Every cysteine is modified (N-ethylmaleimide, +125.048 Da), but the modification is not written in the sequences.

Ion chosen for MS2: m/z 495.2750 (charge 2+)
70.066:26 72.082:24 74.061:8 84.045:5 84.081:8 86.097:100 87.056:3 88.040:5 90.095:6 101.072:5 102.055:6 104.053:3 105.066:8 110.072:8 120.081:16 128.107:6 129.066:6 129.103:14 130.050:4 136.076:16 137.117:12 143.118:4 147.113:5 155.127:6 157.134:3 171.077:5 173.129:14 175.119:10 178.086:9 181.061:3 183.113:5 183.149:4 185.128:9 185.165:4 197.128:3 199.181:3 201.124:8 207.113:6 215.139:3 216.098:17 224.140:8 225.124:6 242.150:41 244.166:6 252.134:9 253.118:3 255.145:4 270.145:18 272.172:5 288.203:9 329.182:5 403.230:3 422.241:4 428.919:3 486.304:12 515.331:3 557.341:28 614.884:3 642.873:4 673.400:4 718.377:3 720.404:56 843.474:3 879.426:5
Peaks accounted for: 70.066 -> P immonium; 74.061 -> T immonium; 86.097 -> L/I immonium; 87.056 -> N immonium; 129.066 -> a1; 136.076 -> Y immonium; 175.119 -> y1; 197.128 -> internal TL-H2O; 215.139 -> internal TL; 242.150 -> a2; 252.134 -> b2-H2O; 253.118 -> b2-NH3; 255.145 -> y2-NH3; 270.145 -> b2; 272.172 -> y2; 486.304 -> y4; 557.341 -> y5; 718.377 -> b6; 720.404 -> y6
Proposed sequence: [Acetyl]-NIYATLPR, probability 60%

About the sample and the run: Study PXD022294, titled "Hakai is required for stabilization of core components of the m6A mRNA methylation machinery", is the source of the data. The analysed material came from Drosophila melanogaster. Sample conditions: strain: S2R+; material: cells; silac mix: Hakai knockdown (heavy) vs lacZ control knockdown (light), forward. The proteins had been digested by trypsin. MS2 spectra: HCD, acquired on Q Exactive Plus.